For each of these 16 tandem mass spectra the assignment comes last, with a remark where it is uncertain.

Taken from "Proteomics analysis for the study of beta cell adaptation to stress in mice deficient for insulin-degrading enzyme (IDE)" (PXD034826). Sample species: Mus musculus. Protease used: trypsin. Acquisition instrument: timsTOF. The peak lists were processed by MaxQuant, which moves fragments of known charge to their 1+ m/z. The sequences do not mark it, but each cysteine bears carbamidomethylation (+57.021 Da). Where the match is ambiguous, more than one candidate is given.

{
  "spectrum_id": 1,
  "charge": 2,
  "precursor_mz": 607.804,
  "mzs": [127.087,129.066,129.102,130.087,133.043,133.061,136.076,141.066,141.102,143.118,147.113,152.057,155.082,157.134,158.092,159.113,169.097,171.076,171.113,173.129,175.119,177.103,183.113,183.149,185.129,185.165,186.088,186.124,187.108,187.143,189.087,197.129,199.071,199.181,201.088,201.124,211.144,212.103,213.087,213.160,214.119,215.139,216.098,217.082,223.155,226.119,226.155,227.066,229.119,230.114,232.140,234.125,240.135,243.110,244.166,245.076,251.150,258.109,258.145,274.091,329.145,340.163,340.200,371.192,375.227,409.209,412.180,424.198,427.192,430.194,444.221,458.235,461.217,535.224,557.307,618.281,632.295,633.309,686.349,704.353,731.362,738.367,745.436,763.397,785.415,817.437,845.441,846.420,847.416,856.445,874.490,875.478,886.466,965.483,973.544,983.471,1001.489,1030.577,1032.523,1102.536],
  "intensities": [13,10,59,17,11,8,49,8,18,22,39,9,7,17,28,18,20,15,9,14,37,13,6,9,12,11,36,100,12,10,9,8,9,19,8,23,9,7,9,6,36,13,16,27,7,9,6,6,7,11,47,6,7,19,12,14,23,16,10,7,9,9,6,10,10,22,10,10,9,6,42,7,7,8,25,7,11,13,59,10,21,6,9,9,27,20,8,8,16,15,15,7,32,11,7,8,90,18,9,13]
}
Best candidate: NVDTVEIPDGR
Estimated probability: 0.99
Fragment matches:
mz,ion
158.092,y_1-NH3
175.119,y_1
186.124,a_2
214.119,b_2
232.140,y_2
329.145,b_3
412.180,b_4-H2O
427.192,y_4-NH3
430.194,b_4
444.221,y_4
557.307,y_5
686.349,y_6
785.415,y_7
886.466,y_8
983.471,b_9
1001.489,y_9

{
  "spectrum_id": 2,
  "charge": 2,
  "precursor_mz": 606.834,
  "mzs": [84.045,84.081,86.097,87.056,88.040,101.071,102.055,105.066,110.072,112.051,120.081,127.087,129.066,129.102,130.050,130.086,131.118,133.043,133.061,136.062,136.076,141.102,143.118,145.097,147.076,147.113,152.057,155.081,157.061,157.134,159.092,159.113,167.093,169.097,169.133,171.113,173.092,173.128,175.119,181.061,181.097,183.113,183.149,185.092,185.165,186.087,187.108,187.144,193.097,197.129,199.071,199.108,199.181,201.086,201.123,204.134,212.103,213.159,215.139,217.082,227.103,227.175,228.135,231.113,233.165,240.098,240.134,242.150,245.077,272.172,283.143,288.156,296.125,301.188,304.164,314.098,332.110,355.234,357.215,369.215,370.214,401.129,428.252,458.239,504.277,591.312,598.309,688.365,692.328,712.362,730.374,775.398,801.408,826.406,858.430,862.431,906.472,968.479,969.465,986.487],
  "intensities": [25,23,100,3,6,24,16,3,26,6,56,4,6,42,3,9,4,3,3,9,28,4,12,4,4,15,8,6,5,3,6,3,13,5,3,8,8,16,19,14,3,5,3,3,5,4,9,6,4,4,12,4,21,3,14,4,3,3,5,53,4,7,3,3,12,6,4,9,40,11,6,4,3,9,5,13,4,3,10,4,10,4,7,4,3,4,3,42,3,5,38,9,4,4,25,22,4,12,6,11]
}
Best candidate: ILQGAPETLDR
Estimated probability: 0.99
Fragment matches:
mz,ion
84.045,imm(E-H2O)
86.097,imm(L/I)
88.040,imm(D)
101.071,imm(Q)
102.055,imm(E)
175.119,y_1
199.181,a_2
227.175,b_2
355.234,b_3
504.277,y_4
712.362,y_6-H2O
730.374,y_6
801.408,y_7
858.430,y_8
968.479,y_9-H2O
969.465,y_9-NH3
986.487,y_9

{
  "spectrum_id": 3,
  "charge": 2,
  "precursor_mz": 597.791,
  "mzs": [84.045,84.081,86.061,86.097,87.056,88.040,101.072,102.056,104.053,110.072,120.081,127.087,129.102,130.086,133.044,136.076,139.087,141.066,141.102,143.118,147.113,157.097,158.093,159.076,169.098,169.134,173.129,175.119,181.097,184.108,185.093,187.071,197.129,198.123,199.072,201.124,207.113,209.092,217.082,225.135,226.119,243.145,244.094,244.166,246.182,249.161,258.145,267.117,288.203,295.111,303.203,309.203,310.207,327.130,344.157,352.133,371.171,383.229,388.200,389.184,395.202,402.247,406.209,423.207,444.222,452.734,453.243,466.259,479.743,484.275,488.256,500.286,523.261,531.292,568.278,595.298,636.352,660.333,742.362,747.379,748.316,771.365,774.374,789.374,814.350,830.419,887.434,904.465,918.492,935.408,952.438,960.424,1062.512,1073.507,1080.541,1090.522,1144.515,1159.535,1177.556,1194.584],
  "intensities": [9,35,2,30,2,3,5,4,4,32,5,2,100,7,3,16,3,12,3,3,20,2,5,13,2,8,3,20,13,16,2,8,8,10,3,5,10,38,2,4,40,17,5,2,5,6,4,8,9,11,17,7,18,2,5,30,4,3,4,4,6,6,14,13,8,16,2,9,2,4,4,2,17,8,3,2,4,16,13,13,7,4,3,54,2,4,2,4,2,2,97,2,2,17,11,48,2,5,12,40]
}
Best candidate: NKYEEEINR
Estimated probability: 0.98
Fragment matches:
mz,ion
84.045,imm(E-H2O)
84.081,imm(K-NH3)
86.097,imm(L/I)
87.056,a_1
102.056,imm(E)
136.076,imm(Y)
158.093,y_1-NH3
175.119,y_1
225.135,b_2-H2O
226.119,b_2-NH3
243.145,b_2
388.200,b_3-H2O
389.184,b_3-NH3
402.247,y_3
406.209,b_3
531.292,y_4
660.333,y_5
771.365,y_6-H2O
789.374,y_6
935.408,y_7-NH3
952.438,y_7
1080.541,y_8
1194.584,precursor

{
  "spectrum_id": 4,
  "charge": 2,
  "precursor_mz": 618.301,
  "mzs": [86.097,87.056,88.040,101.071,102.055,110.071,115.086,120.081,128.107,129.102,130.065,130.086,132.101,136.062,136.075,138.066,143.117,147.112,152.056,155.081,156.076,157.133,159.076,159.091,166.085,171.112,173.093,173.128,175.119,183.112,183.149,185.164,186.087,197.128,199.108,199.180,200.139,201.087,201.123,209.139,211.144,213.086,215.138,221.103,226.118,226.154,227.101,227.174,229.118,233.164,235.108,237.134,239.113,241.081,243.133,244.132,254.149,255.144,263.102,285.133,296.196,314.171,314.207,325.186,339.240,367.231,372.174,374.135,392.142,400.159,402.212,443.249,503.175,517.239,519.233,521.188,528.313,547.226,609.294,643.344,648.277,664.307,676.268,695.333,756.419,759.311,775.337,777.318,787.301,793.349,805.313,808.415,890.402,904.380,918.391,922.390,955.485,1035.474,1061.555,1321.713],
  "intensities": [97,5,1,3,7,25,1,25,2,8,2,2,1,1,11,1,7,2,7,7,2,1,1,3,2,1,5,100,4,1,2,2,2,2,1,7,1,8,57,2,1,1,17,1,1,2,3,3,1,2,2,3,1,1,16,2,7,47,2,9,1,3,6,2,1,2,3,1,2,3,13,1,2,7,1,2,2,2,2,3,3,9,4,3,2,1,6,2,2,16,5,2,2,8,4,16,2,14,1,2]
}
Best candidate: TVIETNMEGNK
Estimated probability: 0.70
Competing matches: none of these - 0.30
Fragment matches:
mz,ion
86.097,imm(L/I)
87.056,imm(N)
102.055,imm(E)
129.102,y_1-H2O
130.086,y_1-NH3
147.112,y_1
173.128,a_2
183.112,b_2-H2O
201.123,b_2
215.138,int(IE-CO)
243.133,int(IE)
296.196,b_3-H2O
314.207,b_3
443.249,b_4
609.294,precursor-H2O++
775.337,y_7-H2O
793.349,y_7
904.380,y_8-H2O
922.390,y_8
1035.474,y_9

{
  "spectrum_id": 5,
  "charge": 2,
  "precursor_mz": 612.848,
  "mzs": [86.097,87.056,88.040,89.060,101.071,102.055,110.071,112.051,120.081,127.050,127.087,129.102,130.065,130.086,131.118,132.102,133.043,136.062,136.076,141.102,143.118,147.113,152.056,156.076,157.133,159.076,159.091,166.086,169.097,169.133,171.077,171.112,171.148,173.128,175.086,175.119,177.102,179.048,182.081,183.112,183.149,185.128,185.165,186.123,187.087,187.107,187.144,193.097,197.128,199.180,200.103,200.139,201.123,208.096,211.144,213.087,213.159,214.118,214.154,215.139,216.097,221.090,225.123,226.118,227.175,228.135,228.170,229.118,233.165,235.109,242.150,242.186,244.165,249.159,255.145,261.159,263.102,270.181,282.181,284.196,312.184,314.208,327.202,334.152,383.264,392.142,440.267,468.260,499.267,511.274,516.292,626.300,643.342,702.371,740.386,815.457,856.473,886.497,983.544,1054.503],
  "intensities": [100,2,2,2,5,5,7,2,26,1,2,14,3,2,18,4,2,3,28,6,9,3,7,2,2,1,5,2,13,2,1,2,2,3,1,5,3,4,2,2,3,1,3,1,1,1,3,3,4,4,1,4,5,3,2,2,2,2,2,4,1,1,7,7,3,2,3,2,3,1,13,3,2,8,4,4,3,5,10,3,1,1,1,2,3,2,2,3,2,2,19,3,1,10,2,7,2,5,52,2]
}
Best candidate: LQPALWPFPR
Estimated probability: 0.99
Fragment matches:
mz,ion
86.097,imm(L/I)
101.071,imm(Q)
120.081,imm(F)
141.102,int(PA-CO)
157.133,int(AL-CO)
159.091,imm(W)
169.097,int(PA)
175.119,y_1
185.128,int(AL)
214.154,a_2
225.123,b_2-NH3
226.118,int(QP)
242.150,b_2
255.145,y_2-NH3
282.181,int(PAL)
468.260,int(PALW)
499.267,y_4-NH3
516.292,y_4
702.371,y_5
815.457,y_6
886.497,y_7
983.544,y_8

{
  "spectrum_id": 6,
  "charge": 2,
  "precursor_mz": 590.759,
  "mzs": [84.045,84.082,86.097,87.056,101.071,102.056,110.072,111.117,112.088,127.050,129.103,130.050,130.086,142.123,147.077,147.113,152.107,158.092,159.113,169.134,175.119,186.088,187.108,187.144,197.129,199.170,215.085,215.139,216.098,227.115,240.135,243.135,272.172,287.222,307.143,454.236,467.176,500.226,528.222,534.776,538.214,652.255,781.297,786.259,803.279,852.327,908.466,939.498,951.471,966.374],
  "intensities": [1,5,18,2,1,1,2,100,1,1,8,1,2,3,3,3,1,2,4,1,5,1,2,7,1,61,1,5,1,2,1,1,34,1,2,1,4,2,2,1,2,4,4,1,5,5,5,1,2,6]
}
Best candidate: LTNAENACCK
Estimated probability: 0.99
Fragment matches:
mz,ion
84.045,imm(E-H2O)
84.082,imm(K-NH3)
86.097,imm(L/I)
87.056,imm(N)
102.056,imm(E)
129.103,y_1-H2O
130.086,y_1-NH3
147.113,y_1
187.144,a_2
197.129,b_2-H2O
215.139,b_2
307.143,y_2
467.176,y_3
538.214,y_4
652.255,y_5
781.297,y_6
852.327,y_7
966.374,y_8

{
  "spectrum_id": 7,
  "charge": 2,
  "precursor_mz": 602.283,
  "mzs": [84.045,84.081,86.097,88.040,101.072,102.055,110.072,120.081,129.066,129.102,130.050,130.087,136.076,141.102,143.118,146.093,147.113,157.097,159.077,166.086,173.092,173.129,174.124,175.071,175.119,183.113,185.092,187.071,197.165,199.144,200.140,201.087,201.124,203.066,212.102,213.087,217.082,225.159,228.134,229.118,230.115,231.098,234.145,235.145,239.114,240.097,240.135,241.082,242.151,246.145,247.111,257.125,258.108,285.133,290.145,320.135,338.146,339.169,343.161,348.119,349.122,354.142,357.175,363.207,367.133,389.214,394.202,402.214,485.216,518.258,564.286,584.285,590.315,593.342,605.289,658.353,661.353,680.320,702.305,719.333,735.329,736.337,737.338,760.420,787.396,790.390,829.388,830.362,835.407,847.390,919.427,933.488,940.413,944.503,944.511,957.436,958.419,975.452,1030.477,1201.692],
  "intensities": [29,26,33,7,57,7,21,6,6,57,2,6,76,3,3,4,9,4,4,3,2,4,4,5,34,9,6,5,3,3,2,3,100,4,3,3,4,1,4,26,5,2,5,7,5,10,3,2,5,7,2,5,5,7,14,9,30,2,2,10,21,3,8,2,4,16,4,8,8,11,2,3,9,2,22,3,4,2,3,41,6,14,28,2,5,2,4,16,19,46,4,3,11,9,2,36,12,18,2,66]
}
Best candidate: DLQQNSEVDR
Estimated probability: 0.99
Fragment matches:
mz,ion
84.045,imm(E-H2O)
86.097,imm(L/I)
88.040,a_1
101.072,imm(Q)
102.055,imm(E)
175.119,y_1
201.124,a_2
229.118,b_2
290.145,y_2
339.169,b_3-H2O
357.175,b_3
389.214,y_3
518.258,y_4
605.289,y_5
702.305,y_6-NH3
719.333,y_6
829.388,y_7-H2O
830.362,y_7-NH3
847.390,y_7
957.436,y_8-H2O
958.419,y_8-NH3
975.452,y_8

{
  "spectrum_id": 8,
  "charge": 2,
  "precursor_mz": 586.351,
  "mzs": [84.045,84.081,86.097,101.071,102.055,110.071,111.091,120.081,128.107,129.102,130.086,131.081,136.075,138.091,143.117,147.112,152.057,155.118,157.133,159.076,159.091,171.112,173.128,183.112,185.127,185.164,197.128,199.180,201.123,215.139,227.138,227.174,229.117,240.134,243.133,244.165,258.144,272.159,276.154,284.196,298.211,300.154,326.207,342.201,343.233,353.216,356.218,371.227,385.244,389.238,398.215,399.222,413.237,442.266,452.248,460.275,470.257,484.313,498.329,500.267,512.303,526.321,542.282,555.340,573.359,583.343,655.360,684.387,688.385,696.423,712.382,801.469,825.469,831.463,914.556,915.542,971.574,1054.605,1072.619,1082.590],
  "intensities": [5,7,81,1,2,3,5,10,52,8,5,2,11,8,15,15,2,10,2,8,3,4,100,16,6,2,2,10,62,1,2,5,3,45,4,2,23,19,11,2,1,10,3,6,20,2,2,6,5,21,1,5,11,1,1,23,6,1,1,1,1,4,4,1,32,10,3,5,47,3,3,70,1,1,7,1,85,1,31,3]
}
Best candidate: VTGLLDLALEK
Estimated probability: 0.95
Fragment matches:
mz,ion
84.045,imm(E-H2O)
84.081,imm(K-NH3)
86.097,imm(L/I)
102.055,imm(E)
129.102,y_1-H2O
130.086,y_1-NH3
131.081,int(TG-CO)
143.117,int(GL-CO)
147.112,y_1
157.133,int(LA-CO)
159.076,int(TG)
171.112,int(GL)
173.128,a_2
183.112,b_2-H2O
185.127,int(LA)
199.180,int(LL-CO)
201.123,b_2
215.139,int(LE-CO)
227.174,int(LL)
229.117,int(LD)
240.134,b_3-H2O
243.133,int(LE)
258.144,b_3
272.159,int(TGL)
276.154,y_2
284.196,int(GLL)
298.211,int(LAL)
300.154,int(DLA)
342.201,int(LLD)
343.233,a_4
353.216,b_4-H2O
371.227,b_4
385.244,int(TGLL)
389.238,y_3
399.222,int(GLLD)
413.237,int(LDLA)
442.266,y_4-H2O
460.275,y_4
484.313,b_5
573.359,y_5
688.385,y_6
801.469,y_7
914.556,y_8
971.574,y_9
1054.605,y_10-H2O
1072.619,y_10

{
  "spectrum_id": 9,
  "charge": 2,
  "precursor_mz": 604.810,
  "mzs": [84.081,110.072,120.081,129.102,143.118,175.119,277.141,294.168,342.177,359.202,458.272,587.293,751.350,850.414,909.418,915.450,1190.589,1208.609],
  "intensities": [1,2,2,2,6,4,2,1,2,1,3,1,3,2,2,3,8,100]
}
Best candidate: HRDAAAEVPSR
Estimated probability: 0.90
Fragment matches:
mz,ion
110.072,imm(H)
175.119,y_1
277.141,b_2-NH3
294.168,b_2
342.177,y_3-NH3
359.202,y_3
458.272,y_4
751.350,b_7
850.414,b_8
915.450,y_9
1208.609,precursor

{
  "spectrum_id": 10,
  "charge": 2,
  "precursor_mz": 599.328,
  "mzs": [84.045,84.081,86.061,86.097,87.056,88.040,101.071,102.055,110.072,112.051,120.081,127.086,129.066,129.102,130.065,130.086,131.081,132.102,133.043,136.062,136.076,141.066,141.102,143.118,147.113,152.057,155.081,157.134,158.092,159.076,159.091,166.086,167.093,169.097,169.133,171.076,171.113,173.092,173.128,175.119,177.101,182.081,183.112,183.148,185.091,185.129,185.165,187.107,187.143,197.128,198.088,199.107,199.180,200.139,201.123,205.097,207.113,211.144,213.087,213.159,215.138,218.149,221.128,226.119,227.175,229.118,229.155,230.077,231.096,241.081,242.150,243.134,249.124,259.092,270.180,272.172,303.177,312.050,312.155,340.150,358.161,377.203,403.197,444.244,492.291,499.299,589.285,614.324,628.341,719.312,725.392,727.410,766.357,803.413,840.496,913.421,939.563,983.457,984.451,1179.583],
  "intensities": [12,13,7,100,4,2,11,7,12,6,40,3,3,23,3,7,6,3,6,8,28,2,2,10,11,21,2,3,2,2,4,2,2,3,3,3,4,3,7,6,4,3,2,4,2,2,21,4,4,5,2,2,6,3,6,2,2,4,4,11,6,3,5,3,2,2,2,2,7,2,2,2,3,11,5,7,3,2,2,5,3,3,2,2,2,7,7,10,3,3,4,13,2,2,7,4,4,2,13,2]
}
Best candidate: EEVLLDNIPR
Estimated probability: 0.99
Fragment matches:
mz,ion
84.045,imm(E-H2O)
86.097,imm(L/I)
87.056,imm(N)
88.040,imm(D)
102.055,a_1
158.092,y_1-NH3
175.119,y_1
231.096,a_2
241.081,b_2-H2O
259.092,b_2
272.172,y_2
340.150,b_3-H2O
358.161,b_3
499.299,y_4
614.324,y_5
727.410,y_6
840.496,y_7
939.563,y_8

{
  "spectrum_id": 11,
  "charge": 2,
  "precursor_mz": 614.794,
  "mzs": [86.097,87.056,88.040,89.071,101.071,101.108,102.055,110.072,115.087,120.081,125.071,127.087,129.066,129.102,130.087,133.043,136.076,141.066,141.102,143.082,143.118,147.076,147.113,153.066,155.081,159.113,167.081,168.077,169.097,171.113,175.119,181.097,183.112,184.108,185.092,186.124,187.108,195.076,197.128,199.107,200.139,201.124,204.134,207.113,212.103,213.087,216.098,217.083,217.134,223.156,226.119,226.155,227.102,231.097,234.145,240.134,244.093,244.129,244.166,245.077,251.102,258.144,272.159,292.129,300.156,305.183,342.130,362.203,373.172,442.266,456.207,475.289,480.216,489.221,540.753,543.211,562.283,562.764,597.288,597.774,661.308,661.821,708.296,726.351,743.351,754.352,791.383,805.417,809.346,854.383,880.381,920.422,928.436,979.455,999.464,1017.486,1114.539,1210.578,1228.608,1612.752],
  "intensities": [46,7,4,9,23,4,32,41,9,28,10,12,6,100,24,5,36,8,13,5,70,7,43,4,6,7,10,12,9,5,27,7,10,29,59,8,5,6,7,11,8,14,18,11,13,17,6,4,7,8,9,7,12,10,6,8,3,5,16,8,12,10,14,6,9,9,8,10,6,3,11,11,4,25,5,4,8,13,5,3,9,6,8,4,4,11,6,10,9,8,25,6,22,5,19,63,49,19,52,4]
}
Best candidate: NPPENSDIGTGK
Estimated probability: 0.99
Fragment matches:
mz,ion
86.097,imm(L/I)
87.056,a_1
88.040,imm(D)
101.108,imm(K)
102.055,imm(E)
129.102,y_1-H2O
130.087,y_1-NH3
147.113,y_1
184.108,a_2
186.124,y_2-H2O
187.108,y_2-NH3
195.076,b_2-NH3
204.134,y_2
212.103,b_2
216.098,int(GTG)
272.159,int(IGT)
292.129,b_3-NH3
305.183,y_3
362.203,y_4
373.172,int(SDIG)
475.289,y_5
791.383,y_8
920.422,y_9
999.464,y_10-H2O
1017.486,y_10
1114.539,y_11

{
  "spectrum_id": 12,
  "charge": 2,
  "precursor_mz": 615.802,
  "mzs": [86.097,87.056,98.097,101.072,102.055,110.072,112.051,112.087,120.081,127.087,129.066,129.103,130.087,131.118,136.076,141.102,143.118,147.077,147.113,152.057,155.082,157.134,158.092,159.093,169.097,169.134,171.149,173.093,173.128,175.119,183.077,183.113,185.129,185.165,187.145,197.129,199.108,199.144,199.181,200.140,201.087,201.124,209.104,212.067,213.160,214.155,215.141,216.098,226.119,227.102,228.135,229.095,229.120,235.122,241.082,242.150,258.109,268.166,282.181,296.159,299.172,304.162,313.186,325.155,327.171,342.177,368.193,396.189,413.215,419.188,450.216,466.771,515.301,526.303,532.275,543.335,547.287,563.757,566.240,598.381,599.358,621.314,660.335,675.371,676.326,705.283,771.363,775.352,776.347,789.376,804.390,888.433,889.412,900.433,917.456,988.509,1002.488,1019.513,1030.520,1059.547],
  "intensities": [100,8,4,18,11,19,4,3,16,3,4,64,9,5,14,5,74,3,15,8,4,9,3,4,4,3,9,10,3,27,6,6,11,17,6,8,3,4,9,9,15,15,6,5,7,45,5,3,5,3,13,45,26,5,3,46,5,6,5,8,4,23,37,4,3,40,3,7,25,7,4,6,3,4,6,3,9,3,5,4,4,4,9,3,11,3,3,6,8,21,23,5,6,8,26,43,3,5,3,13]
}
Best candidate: EALQEQLDER
Estimated probability: 0.99
Fragment matches:
mz,ion
86.097,imm(L/I)
101.072,imm(Q)
102.055,a_1
112.087,imm(R-NH3)
158.092,y_1-NH3
173.093,a_2
175.119,y_1
183.077,b_2-H2O
201.087,b_2
296.159,b_3-H2O
304.162,y_2
313.186,int(ALQ)
419.188,y_3
450.216,y_7-H2O++
532.275,y_4
660.335,y_5
771.363,y_6-H2O
789.376,y_6
1030.520,y_8

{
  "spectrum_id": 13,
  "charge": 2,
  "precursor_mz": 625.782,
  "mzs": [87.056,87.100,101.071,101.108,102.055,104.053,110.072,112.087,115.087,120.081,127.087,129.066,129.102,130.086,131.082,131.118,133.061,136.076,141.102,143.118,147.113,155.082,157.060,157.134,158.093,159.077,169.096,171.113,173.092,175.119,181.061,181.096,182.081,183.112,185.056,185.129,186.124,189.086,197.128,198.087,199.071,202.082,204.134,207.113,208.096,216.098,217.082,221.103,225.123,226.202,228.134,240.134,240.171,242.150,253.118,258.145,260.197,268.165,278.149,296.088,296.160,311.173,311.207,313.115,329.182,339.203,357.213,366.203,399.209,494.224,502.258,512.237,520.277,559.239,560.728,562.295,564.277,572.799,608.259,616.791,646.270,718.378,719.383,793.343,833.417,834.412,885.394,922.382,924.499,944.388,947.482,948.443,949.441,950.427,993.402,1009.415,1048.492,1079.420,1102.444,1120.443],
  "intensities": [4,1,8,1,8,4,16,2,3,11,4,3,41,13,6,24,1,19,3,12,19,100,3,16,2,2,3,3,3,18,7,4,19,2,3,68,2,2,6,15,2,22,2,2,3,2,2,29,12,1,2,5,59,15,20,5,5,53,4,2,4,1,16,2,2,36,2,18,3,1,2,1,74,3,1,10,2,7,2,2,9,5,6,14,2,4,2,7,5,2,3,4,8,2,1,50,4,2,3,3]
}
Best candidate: LQSEFSCSHR
Estimated probability: 0.99
Fragment matches:
mz,ion
101.071,imm(Q)
102.055,imm(E)
110.072,imm(H)
112.087,imm(R-NH3)
120.081,imm(F)
158.093,y_1-NH3
175.119,y_1
225.123,b_2-NH3
242.150,b_2
311.173,b_3-H2O
329.182,b_3
399.209,y_3
559.239,y_4
560.728,y_9-NH3++
646.270,y_5
793.343,y_6
922.382,y_7
1009.415,y_8
1120.443,y_9-NH3

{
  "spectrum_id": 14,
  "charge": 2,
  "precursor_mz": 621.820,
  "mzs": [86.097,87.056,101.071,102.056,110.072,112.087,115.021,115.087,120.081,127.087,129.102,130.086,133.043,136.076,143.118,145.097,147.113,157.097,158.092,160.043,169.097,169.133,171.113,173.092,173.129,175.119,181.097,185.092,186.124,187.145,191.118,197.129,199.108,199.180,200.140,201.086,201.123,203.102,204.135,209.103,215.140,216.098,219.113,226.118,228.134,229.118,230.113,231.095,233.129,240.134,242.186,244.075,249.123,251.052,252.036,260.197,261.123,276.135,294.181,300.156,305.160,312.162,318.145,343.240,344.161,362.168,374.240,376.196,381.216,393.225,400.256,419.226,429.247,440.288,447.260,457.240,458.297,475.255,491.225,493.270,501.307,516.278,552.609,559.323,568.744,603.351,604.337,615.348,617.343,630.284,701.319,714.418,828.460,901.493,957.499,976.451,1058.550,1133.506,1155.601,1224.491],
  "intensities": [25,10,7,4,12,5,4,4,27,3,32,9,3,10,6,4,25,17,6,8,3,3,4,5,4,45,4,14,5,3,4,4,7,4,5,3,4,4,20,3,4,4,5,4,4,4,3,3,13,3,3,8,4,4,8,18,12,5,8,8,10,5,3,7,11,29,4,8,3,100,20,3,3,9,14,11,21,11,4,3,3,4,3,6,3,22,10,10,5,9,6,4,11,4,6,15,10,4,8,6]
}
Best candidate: SPTENVNTPVGK
Estimated probability: 0.99
Fragment matches:
mz,ion
87.056,imm(N)
102.056,imm(E)
129.102,y_1-H2O
130.086,y_1-NH3
147.113,y_1
157.097,a_2
185.092,b_2
186.124,y_2-H2O
204.135,y_2
400.256,y_4
501.307,y_5
615.348,y_6
714.418,y_7
828.460,y_8
957.499,y_9
1058.550,y_10
1155.601,y_11

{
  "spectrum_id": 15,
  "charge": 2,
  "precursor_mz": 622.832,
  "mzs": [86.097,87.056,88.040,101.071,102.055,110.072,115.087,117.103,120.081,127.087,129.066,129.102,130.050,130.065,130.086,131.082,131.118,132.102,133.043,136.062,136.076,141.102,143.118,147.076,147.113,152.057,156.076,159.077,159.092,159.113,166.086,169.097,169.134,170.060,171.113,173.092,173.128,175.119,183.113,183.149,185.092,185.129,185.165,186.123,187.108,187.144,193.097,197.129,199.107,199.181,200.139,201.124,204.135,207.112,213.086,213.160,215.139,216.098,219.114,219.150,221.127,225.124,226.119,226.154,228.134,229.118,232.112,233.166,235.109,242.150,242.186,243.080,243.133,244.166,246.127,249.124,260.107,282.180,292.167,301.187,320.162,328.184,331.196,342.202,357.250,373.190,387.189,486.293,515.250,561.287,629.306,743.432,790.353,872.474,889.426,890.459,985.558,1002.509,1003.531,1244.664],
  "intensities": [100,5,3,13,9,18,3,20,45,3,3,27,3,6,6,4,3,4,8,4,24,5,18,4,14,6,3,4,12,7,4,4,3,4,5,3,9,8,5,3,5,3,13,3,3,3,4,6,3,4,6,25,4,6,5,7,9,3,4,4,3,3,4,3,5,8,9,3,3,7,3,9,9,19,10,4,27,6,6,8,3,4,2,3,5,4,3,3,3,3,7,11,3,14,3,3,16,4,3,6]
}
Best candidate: VCLESAVELPK
Estimated probability: 0.99
Fragment matches:
mz,ion
86.097,imm(L/I)
102.055,imm(E)
129.102,y_1-H2O
130.086,y_1-NH3
133.043,imm(C(cam))
147.113,y_1
226.154,y_2-H2O
232.112,a_2
244.166,y_2
260.107,b_2
342.202,int(VEL)
357.250,y_3
373.190,b_3
387.189,int(ESAV)
486.293,y_4
743.432,y_7
872.474,y_8
985.558,y_9
1244.664,precursor

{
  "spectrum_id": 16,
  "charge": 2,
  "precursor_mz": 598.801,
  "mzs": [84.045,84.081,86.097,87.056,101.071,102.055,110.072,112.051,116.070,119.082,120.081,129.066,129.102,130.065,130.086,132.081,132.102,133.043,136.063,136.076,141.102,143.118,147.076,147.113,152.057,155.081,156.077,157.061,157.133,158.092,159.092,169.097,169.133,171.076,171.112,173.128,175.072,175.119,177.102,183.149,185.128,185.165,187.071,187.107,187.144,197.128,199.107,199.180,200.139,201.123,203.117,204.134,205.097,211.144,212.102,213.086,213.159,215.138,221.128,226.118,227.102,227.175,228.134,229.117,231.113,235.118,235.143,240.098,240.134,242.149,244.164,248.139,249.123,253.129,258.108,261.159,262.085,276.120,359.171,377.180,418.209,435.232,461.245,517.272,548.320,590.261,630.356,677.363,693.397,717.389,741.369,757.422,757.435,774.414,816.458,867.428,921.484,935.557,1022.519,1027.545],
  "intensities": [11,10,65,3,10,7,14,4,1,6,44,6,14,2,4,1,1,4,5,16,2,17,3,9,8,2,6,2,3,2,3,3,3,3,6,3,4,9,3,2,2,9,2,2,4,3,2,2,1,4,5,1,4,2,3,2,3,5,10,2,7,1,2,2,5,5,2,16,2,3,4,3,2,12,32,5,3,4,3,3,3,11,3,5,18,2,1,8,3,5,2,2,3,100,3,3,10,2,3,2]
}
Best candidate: SSTFPELPYR
Estimated probability: 0.99
Fragment matches:
mz,ion
84.045,imm(E-H2O)
86.097,imm(L/I)
102.055,imm(E)
120.081,imm(F)
136.076,imm(Y)
147.076,a_2
157.061,b_2-H2O
158.092,y_1-NH3
175.072,b_2
175.119,y_1
183.149,int(LP-CO)
199.107,int(PE-CO)
211.144,int(LP)
221.128,int(TF-CO)
227.102,int(PE)
231.113,int(TF-H2O)
249.123,int(TF)
258.108,b_3-H2O
276.120,b_3
418.209,y_3-NH3
435.232,y_3
461.245,y_7++
548.320,y_4
677.363,y_5
774.414,y_6
921.484,y_7